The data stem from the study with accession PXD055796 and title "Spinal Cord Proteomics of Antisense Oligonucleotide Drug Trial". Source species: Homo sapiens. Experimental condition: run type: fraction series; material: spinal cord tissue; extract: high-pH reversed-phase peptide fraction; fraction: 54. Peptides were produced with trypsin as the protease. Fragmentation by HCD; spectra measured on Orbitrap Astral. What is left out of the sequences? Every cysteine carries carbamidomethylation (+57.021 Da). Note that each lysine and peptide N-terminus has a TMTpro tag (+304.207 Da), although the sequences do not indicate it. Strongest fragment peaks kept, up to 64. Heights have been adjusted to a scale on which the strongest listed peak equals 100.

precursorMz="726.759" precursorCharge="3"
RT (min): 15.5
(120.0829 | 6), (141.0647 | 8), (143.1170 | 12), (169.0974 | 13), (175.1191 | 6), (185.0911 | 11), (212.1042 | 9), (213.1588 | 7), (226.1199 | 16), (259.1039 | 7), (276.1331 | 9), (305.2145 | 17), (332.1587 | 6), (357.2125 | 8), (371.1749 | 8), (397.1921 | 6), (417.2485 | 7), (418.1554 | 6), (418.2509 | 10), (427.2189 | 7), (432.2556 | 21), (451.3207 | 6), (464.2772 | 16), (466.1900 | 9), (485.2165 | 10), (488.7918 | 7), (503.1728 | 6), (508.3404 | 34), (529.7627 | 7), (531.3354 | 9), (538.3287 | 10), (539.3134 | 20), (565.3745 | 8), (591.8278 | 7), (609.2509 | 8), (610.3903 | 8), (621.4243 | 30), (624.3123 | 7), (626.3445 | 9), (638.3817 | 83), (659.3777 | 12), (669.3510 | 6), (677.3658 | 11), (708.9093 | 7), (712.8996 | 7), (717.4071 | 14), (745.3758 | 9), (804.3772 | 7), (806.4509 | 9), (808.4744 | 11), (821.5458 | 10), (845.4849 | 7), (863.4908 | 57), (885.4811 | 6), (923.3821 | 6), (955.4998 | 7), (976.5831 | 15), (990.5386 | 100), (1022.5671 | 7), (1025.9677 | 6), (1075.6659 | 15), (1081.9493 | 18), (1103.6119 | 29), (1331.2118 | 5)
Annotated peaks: 175.1191 = y1, 531.3354 = y5, 659.3777 = y6, 806.4509 = y7, 990.5386 = y9, 1103.6119 = y10, 539.3134 = b2, 638.3817 = b3, 863.4908 = b6, 976.5831 = b7, 1075.6659 = b8, 845.4849 = b6-H2O, 610.3903 = a3, 169.0974 = internal-PA, 185.0911 = internal-PS, 213.1588 = internal-IV, 226.1199 = internal-PAG, 276.1331 = internal-FQ, 332.1587 = internal-PSF, 357.2125 = internal-ALTA, 120.0829 = imm(F), 305.2145 = cleaved tag
Shortlist: {"FSVPAGIVIPSFQALTAR": "99%"}
Modified residues: only the fixed ones; Molecular formula: C96[13C]7H165N23[15N]2O26; Calculated mass: 2177.2533 Da; Cleavages seen: 10 of 17; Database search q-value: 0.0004; Protein match: Apolipoprotein B-100 (APOB, P04114); Protein positions: 3869-3886; Precursor neutral mass: 2177.255 Da